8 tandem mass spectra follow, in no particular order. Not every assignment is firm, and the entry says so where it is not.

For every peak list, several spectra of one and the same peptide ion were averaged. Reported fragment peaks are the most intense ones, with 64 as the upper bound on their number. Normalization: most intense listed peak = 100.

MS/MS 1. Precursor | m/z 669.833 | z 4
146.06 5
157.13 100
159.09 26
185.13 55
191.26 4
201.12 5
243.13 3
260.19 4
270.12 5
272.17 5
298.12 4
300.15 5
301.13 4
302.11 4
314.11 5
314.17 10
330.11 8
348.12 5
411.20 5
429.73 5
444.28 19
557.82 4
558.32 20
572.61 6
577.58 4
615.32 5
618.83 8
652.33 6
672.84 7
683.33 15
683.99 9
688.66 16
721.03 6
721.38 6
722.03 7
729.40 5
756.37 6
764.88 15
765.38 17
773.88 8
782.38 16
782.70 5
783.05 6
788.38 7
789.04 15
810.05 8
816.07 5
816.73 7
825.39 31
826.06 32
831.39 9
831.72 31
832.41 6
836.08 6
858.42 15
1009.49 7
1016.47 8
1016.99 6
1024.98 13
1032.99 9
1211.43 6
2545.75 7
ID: ALEW(+15.99)LADIWWDDK(+15.99)K(+15.99)HYNPSLK, probability 30%; or ALEWLADIW(+15.99)WDDK(+15.99)K(+15.99)HYNPSLK, probability 30%; or ALEWLADIWW(+15.99)DDK(+15.99)K(+15.99)HYNPSLK, probability 30%
Labelled peaks (top candidate): a2 at 157.13 | Imm-W at 159.09 | b2 at 185.13 | int(SL) at 201.12 | int(LE) at 243.13 | y2 at 260.19 | int(LAD) at 300.15 | int(HY) at 301.13 | int(WD) at 302.11 | b3 at 314.17 | y7++ at 429.73 | y4 at 444.28 | y5 at 558.32 | y16+++ at 683.33 | y17+++ at 721.03 | y6 at 721.38 | y18+++ at 788.38 | y19+++ at 831.39 | y7 at 858.42

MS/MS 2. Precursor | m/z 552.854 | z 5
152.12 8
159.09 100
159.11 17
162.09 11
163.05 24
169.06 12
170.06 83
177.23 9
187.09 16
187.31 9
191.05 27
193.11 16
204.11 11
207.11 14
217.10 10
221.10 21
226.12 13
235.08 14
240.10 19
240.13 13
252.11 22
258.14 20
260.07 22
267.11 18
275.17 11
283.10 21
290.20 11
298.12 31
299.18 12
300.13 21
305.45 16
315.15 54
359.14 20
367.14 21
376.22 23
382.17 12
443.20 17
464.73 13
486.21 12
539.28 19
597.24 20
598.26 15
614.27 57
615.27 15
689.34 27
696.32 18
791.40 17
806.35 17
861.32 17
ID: WQQGNVFSCSVM(+15.99)HEALHNHYTQK, probability 80%; or WQQGNVFSCSVMHEALHNH(+15.99)YTQK, probability 5%
Labelled peaks (top candidate): Imm-W at 159.09 | y5+++ at 226.12 | y2-NH3 at 258.14 | y2 at 275.17 | b2-NH3 at 298.12 | int(QGN) at 300.13 | b2 at 315.15 | y3 at 376.22 | b3 at 443.20 | y4 at 539.28 | b5-NH3 at 597.24 | b5 at 614.27 | b5 13C at 615.27 | y11++ at 689.34 | b6-NH3 at 696.32

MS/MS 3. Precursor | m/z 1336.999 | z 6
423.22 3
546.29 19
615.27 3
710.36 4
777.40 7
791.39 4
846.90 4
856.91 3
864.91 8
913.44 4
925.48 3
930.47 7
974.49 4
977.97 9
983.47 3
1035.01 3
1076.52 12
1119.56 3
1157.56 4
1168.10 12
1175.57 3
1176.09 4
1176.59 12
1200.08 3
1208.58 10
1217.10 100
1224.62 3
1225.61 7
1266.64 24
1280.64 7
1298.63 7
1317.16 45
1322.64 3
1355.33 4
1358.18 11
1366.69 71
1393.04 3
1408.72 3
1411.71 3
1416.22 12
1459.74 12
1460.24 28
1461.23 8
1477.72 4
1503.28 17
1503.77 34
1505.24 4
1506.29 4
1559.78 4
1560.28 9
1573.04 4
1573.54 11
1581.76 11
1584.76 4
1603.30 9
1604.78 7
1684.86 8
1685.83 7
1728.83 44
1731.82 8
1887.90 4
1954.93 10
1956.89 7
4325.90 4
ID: STSGGTAALGC(+57.02)LVKDYFPEPVTVSWN(+0.98)SGALTSGVHTFPAVLQSSGLYSLSSVVTVPSSSLGTQTYIC(+57.02)NVNHKPSNTK, probability 75%; or STSGGTAALGC(+57.02)LVKDYFPEPVTVSWNSGALTSGVHTFPAVLQ(+0.98)SSGLYSLSSVVTVPSSSLGTQTYIC(+57.02)NVNHKPSNTK, probability 15%
Labelled peaks (top candidate): int(PEPV) at 423.22 | y5 at 546.29 | b8-H2O at 615.27 | b16++ at 791.39 | b17++ at 864.91 | b18++ at 913.44 | y8 at 925.48 | b19++ at 977.97 | b12 at 1076.52 | b13-H2O at 1157.56 | b13 at 1175.57 | b23++ at 1176.09 | y22-NH3++ at 1208.58 | y22++ at 1217.10 | y23++ at 1266.64 | y11-H2O at 1280.64 | y11 at 1298.63 | y24++ at 1317.16 | b40+++ at 1355.33 | y25-NH3++ at 1358.18 | y25++ at 1366.69 | b41+++ at 1393.04 | y12 at 1411.71 | y26++ at 1416.22 | y27++ at 1459.74 | y27++ 13C at 1460.24 | b29++ at 1477.72 | y28++ at 1503.28 | y28++ 13C at 1503.77 | y29++ at 1559.78 | y29++ 13C at 1560.28 | b16 at 1581.76 | b31++ at 1584.76 | y30++ at 1603.30 | b47+++ at 1604.78 | y31++ at 1684.86 | b17 at 1728.83 | y16-NH3 at 1887.90 | b19 at 1954.93

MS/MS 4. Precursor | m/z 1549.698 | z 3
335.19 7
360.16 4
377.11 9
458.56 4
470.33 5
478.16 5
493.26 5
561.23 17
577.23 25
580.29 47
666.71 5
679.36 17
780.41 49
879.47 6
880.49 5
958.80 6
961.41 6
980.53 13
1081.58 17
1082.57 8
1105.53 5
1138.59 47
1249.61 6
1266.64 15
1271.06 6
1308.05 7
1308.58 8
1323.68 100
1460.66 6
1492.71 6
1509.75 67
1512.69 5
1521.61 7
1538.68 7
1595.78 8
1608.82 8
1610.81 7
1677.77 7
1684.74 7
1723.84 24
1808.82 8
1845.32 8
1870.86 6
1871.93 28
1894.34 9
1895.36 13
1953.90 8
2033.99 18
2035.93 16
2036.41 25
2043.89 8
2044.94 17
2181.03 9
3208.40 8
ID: VTNM(+15.99)DPADTATYYC(+57.02)ARDMIFNFYFDVWGQGTTVTVSSASTK, probability 95%
Labelled peaks: y3 at 335.19 | int(DMI) at 360.16 | int(NM(+15.99)D) at 377.11 | int(TNM(+15.99)D) at 478.16 | y5 at 493.26 | b5 at 577.23 | y6 at 580.29 | y7 at 679.36 | y8 at 780.41 | y9 at 879.47 | y9 13C at 880.49 | b9 at 961.41 | y10 at 980.53 | y11 at 1081.58 | y11 13C at 1082.57 | y12 at 1138.59 | y13-NH3 at 1249.61 | y13 at 1266.64 | y14 at 1323.68 | y15-NH3 at 1492.71 | y15 at 1509.75 | y16 at 1608.82 | y17 at 1723.84 | y33++ at 1894.34 | y19 at 2033.99 | y36++ at 2035.93 | y36++ 13C at 2036.41 | y20 at 2181.03

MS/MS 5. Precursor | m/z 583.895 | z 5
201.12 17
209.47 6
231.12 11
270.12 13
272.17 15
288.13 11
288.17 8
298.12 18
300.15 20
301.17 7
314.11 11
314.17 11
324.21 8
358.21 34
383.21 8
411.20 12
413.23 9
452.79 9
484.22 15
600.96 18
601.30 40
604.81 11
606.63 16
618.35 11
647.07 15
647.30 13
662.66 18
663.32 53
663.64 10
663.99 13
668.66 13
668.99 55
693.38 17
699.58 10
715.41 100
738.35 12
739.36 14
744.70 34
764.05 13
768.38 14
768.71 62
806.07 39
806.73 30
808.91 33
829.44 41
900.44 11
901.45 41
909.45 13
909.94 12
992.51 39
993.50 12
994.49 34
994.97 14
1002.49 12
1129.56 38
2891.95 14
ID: ALEWLADIWWDDK(+15.99)KHYNPSLKDR, probability 99%
Labelled peaks: int(LAD) at 300.15 | y5-NH3++ at 301.17 | b3 at 314.17 | y6++ at 358.21 | y14+++ at 606.63 | y5 at 618.35 | y15+++ at 668.66 | y6 at 715.41 | y17+++ at 744.70 | y18+++ at 768.38 | y19+++ at 806.07 | y7 at 829.44 | y14-H2O++ at 900.44 | y14++ at 909.45 | y14++ 13C at 909.94 | y8 at 992.51 | y8 13C at 993.50 | y15++ at 1002.49 | y9 at 1129.56

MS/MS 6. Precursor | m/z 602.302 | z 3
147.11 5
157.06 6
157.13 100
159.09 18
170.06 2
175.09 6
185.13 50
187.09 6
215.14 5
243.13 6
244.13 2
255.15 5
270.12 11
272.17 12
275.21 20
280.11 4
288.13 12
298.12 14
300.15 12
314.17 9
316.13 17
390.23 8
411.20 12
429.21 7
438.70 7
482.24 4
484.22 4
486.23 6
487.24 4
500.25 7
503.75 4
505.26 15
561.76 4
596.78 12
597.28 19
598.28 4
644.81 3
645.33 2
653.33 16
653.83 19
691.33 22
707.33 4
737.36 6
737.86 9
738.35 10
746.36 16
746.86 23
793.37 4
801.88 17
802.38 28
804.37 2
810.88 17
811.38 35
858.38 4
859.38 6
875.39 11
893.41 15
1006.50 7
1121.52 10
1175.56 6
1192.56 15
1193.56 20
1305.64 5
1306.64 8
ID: ALEWLADIW(+15.99)WDDKK, probability 80%; or ALEWLADIWW(+15.99)DDKK, probability 15%
Labelled peaks (top candidate): y1 at 147.11 | a2 at 157.13 | Imm-W at 159.09 | b2 at 185.13 | int(LE-CO) at 215.14 | int(LE) at 243.13 | y4-H2O++ at 244.13 | y2 at 275.21 | int(EW-CO) at 288.13 | int(EW-H2O) at 298.12 | int(LAD) at 300.15 | b3 at 314.17 | int(EW) at 316.13 | y3 at 390.23 | int(LEW-H2O) at 411.20 | int(LEW) at 429.21 | b4-H2O at 482.24 | int(WLAD) at 486.23 | y4-H2O at 487.24 | b4 at 500.25 | y7++ at 503.75 | y4 at 505.26 | y9++ at 596.78 | y10-NH3++ at 644.81 | y10++ at 653.33 | y10++ 13C at 653.83 | y5 at 691.33 | y11-H2O++ at 737.36 | y11-H2O++ 13C at 737.86 | y11-H2O++ 13C2 at 738.35 | y11++ at 746.36 | y11++ 13C at 746.86 | y12-H2O++ at 801.88 | y12-H2O++ 13C at 802.38 | y12++ at 810.88 | y6-H2O at 875.39 | y6 at 893.41 | y7 at 1006.50 | y8 at 1121.52 | y9 at 1192.56 | y9 13C at 1193.56 | y10 at 1305.64

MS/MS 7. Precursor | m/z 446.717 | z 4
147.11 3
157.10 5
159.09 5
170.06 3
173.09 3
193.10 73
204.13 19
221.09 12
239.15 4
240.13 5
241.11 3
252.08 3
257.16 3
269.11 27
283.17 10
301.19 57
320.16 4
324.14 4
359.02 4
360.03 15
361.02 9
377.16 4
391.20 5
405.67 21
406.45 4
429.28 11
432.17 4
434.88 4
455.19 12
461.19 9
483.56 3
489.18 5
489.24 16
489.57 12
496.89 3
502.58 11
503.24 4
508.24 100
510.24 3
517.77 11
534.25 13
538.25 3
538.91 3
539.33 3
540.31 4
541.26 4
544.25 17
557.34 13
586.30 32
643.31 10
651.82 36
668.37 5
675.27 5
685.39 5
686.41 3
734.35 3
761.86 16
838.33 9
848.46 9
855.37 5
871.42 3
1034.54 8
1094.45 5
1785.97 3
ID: VGYMHWYQQK(+162.05)PGK, probability 90%
Labelled peaks: y1 at 147.11 | b2 at 157.10 | Imm-W at 159.09 | y2 at 204.13 | y3-H2O at 283.17 | y3 at 301.19 | b3 at 320.16

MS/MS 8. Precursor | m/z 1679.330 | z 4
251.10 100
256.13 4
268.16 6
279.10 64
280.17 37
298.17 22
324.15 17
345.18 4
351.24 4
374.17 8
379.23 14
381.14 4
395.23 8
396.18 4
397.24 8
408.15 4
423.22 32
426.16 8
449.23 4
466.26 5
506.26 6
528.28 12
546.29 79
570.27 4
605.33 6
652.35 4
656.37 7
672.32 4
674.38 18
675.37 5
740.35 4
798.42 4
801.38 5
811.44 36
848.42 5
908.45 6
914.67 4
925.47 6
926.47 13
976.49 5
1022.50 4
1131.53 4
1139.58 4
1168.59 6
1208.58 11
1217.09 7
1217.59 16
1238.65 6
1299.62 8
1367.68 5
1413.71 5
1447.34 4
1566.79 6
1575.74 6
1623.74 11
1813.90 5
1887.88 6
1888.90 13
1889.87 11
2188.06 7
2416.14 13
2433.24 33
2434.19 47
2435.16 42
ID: DYFPEPVTVSWNSGALTSGVHTFPAVLQSSGLYSLSSVVTVPSSSLGTQTYIC(+57.02)NVN(+0.98)HKPSNTK, probability 50%; or DYFPEPVTVSWNSGALTSGVHTFPAVLQSSGLYSLSSVVTVPSSSLGTQTYIC(+57.02)N(+0.98)VNHKPSNTK, probability 10%
Labelled peaks (top candidate): a2 at 251.10 | int(PAV) at 268.16 | b2 at 279.10 | int(PVT-H2O) at 280.17 | int(PVT) at 298.17 | int(PEP) at 324.15 | y3-NH3 at 345.18 | int(FPE) at 374.17 | int(PVTV) at 397.24 | b3-H2O at 408.15 | int(PEPV) at 423.22 | b3 at 426.16 | y4 at 449.23 | int(QTYI) at 506.26 | y5-H2O at 528.28 | y5 at 546.29 | y6-H2O at 656.37 | y6 at 674.38 | y6 13C at 675.37 | y7 at 811.44 | b7 at 848.42 | y8-H2O at 908.45 | y8 at 926.47 | y10 at 1139.58 | y22-H2O++ at 1208.58 | y22++ at 1217.59 | y35+++ at 1238.65 | y11 at 1299.62 | y13 at 1575.74 | y34++ at 1813.90 | y16-H2O at 1887.88 | y16-NH3 at 1888.90 | b36-NH3++ at 1889.87 | y22-H2O at 2416.14 | y22 at 2434.19 | y22 13C at 2435.16

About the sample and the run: The method of fragmentation was HCD.